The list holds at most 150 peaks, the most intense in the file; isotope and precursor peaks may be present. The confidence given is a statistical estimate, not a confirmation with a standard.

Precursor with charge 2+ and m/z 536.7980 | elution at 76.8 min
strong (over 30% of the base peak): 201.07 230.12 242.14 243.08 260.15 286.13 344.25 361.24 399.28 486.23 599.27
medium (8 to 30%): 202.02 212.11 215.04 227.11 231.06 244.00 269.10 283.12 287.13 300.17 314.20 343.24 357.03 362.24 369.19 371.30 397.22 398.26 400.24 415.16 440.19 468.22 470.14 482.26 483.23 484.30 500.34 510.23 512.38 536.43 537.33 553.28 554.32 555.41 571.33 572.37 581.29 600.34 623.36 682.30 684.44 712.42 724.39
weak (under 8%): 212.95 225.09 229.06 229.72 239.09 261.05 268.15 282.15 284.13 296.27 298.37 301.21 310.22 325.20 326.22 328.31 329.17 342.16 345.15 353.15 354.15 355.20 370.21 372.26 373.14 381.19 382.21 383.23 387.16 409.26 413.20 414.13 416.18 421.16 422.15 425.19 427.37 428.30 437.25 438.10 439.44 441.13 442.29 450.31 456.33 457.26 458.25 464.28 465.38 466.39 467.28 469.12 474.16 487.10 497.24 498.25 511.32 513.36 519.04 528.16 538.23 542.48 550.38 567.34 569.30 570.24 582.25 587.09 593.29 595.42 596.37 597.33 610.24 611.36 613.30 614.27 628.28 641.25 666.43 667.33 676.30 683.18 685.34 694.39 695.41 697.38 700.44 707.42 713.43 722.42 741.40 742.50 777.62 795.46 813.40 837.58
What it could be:
1) AEIGDLITQL (99%)
PTMs: none
Formula: C47H81N11O17
Calculated monoisotopic mass: 1071.5812 Da
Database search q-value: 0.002
Cleavage: one end was not made by the enzyme
Peaks accounted for: 260.15 (y2) | 361.24 (y3) | 201.07 (b2) | 314.20 (b3) | 371.30 (b4) | 486.23 (b5) | 599.27 (b6) | 712.42 (b7) | 813.40 (b8) | 242.14 (y2-H2O) | 741.40 (y7-H2O) | 353.15 (b4-H2O) | 468.22 (b5-H2O) | 581.29 (b6-H2O) | 694.39 (b7-H2O) | 795.46 (b8-H2O) | 286.13 (a3) | 343.24 (a4 or y3-H2O) | 684.44 (y6-H2O or a7) | 362.24 (y3 13C) | 372.26 (b4 13C) | 469.12 (b5-H2O 13C) | 487.10 (b5 13C) | 582.25 (b6-H2O 13C) | 600.34 (b6 13C) | 713.43 (b7 13C)

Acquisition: Sample organism: Arabidopsis thaliana. Recorded for this sample: genotype: DCS6 overexpression (YFP tag); treatment: immunoprecipitation bait DCS6 (YFP tag). Enzymatic digestion was performed using trypsin. Setup: Orbitrap Fusion, HCD. Expect fragment mass errors of up to 0.5 m/z.